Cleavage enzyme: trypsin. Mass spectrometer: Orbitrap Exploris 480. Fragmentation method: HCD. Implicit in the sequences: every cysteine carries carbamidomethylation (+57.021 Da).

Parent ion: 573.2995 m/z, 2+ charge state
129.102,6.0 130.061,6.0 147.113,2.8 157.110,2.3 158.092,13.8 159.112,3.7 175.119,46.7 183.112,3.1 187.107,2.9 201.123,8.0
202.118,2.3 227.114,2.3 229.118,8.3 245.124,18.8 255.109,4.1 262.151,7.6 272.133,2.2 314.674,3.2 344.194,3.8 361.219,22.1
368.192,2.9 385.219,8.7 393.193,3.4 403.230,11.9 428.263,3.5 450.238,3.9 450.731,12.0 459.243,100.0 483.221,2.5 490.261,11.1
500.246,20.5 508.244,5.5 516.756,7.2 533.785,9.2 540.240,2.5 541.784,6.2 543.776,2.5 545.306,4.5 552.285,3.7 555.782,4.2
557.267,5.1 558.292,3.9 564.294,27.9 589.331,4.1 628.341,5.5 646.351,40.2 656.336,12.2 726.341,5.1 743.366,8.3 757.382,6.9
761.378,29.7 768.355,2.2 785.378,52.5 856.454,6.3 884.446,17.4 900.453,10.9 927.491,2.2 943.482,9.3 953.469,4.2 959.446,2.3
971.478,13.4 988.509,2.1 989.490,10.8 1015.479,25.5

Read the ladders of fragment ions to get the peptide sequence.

For precursor m/z 573.2995 and charge 2+: neutral mass 1144.584 Da.

In the y series, reading runs from the C-terminus and begins at water plus a proton (19.018):
y1 175.119: +156.101 = R
y2 262.151: +87.032 = S
y3 361.219: +99.068 = V
y4 490.261: +129.042 = E
y5 589.331: +99.070 = V
y6 646.351: +57.020 = G
y7 761.378: +115.027 = D
Subtracting the last y ion from MH+: 384.21 = a stretch of undetermined residues

From a start of one proton (1.007), the b ions read from the N-terminal end:
b2 229.118: +228.111 = a gap, perhaps D + L/I, or E + V, or M + P
b3 385.219: +156.101 = R
b4 500.246: +115.027 = D
b5 557.267: +57.021 = G
b6 656.336: +99.069 = V
b7 785.378: +129.042 = E
b8 884.446: +99.068 = V
b9 971.478: +87.032 = S
The whole peptide (MH+ - H2O) lies 156.10 above the last b ion, matching R

Putting the steps together: <228.111>RDGVEVSR. This is not a full sequence.

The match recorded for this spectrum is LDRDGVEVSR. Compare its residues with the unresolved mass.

- LD: calculated 228.111, observed 228.111
The peptide's calculated mass is 1144.584 Da.

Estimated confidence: 99%
Interpreted peaks:
175.12: y1 +R
262.15: y2 +S
361.22: y3 +V
490.26: y4 +E
589.33: y5 +V
646.35: y6 +G
761.38: y7 +D
459.24: y8(2+) +R
516.76: y9(2+) +D
229.12: b2 +LD
385.22: b3 +R
500.25: b4 +D
557.27: b5 +G
656.34: b6 +V
785.38: b7 +E
393.19: b7(2+)
884.45: b8 +V
971.48: b9 +S
158.09: y1-NH3
245.12: y2-NH3
344.19: y3-NH3
628.34: y6-H2O
314.67: y6-H2O(2+)
743.37: y7-H2O
900.45: y8-NH3
450.24: y8-H2O(2+)
450.73: y8-NH3(2+)
1015.48: y9-NH3
508.24: y9-NH3(2+)
368.19: b3-NH3
483.22: b4-NH3
540.24: b5-NH3
768.36: b7-NH3
953.47: b9-H2O
201.12: a2
757.38: a7
856.45: a8
943.48: a9
564.29: prec-H2O(2+)
159.11: VS-CO internal
187.11: VS internal
272.13: DR internal